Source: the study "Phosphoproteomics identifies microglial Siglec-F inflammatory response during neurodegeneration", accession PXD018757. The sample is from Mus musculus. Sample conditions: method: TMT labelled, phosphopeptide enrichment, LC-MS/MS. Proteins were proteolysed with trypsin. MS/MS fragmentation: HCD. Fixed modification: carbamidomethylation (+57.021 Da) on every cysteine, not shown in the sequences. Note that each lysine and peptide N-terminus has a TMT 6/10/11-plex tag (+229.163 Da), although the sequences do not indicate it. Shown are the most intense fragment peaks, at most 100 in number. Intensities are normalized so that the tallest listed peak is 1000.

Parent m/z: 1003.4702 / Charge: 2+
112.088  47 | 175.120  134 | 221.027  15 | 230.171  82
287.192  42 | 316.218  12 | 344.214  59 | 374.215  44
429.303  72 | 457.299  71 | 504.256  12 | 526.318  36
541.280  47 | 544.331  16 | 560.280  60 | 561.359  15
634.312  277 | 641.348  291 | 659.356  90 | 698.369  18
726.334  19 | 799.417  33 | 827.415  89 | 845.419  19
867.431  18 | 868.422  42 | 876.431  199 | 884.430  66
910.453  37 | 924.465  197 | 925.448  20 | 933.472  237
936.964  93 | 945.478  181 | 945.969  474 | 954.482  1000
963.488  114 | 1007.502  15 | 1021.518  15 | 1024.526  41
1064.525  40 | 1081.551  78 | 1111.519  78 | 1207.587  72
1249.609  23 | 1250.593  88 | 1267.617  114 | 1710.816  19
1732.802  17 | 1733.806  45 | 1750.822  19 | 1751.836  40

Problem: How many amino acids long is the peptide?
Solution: It contains 18 residues.

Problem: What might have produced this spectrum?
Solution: GGLS[Phospho]DGEGPPGGRGEAQR
Confidence: very strong, 99%

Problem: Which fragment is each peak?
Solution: precursor-H3PO4(2+) 954.482; b5-H3PO4 641.348; y13(2+) 634.312; y1 175.120; y13 1267.617; b7-H3PO4 827.415; y13-NH3 1250.593; whole tag 230.171; y11 1081.551; a3 429.303; b3 457.299; b8-H3PO4 884.430; y5 560.280; b2 344.214; y11(2+) 541.280; R-NH3 immonium 112.088; y3 374.215; b1 287.192; y10 1024.526; y11-NH3 1064.525; y9-NH3 910.453; b4-H3PO4 526.318; y13-H2O 1249.609; y15-H3PO4(2+) 726.334; b6-H3PO4 698.369; b17-H3PO4(2+) 867.431; y10-NH3 1007.502; y10-NH3(2+) 504.256; a2 316.218

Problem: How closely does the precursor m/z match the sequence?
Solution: +2.0 ppm, based on a calculated m/z of 1003.4681.